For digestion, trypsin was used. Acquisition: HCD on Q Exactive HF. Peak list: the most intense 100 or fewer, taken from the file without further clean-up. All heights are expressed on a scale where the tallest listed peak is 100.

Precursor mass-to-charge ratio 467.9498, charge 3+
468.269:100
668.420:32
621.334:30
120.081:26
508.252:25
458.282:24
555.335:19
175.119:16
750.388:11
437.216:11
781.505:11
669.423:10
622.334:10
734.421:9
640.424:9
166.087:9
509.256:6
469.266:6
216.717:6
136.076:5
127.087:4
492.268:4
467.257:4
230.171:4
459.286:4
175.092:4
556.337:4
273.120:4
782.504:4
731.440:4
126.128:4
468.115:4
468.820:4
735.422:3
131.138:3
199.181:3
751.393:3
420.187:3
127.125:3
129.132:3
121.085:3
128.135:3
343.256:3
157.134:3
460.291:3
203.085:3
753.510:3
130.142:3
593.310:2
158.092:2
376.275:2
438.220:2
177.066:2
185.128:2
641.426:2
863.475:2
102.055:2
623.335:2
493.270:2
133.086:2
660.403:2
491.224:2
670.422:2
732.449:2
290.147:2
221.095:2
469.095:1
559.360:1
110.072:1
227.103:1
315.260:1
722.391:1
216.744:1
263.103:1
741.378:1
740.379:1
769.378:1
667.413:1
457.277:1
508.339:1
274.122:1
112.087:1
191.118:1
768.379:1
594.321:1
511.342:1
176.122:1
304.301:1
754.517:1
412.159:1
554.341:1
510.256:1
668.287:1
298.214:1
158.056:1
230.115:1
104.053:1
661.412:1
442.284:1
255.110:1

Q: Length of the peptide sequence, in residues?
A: It has 10 residues.

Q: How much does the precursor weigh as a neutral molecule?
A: Computed: 1400.828 Da. Method: (m/z − 1.00728) × 3.

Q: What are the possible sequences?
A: (tmt)-LDPLIIAFDR - secure, 99%

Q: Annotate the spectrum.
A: 112.087 (Imm-R-NH3), 120.081 (Imm-F), 121.085 (Imm-F isotope), 126.128 (reporter), 127.125 (reporter), 128.135 (reporter), 129.132 (reporter), 130.142 (reporter), 131.138 (reporter), 157.134 (internal-IA-CO), 158.092 (y1-NH3), 175.119 (y1), 176.122 (y1 isotope), 185.128 (internal-IA), 230.171 (tag ion), 263.103 (internal-FD), 273.120 (y2-NH3), 274.122 (y2-NH3 isotope), 290.147 (y2), 298.214 (internal-IIA), 315.260 (a1), 343.256 (b1), 420.187 (y3-NH3), 437.216 (y3), 438.220 (y3 isotope), 458.282 (b2), 459.286 (b2 isotope), 460.291 (b2 2nd isotope), 491.224 (y4-NH3), 508.252 (y4), 509.256 (y4 isotope), 510.256 (y4 2nd isotope), 555.335 (b3), 556.337 (b3 isotope), 621.334 (y5), 622.334 (y5 isotope), 623.335 (y5 2nd isotope), 640.424 (a4), 641.426 (a4 isotope), 668.420 (b4), 669.423 (b4 isotope), 670.422 (b4 2nd isotope), 734.421 (y6), 735.422 (y6 isotope), 753.510 (a5), 754.517 (a5 isotope), 781.505 (b5), 782.504 (b5 isotope)

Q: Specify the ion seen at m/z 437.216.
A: The ion observed at m/z 437.216 is y3. It represents the last 3 residues (FDR), charge 1+.

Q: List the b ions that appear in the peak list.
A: b1, b2, b3, b4 and b5.

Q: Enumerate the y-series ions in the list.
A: y1, y2, y3, y4, y5 and y6.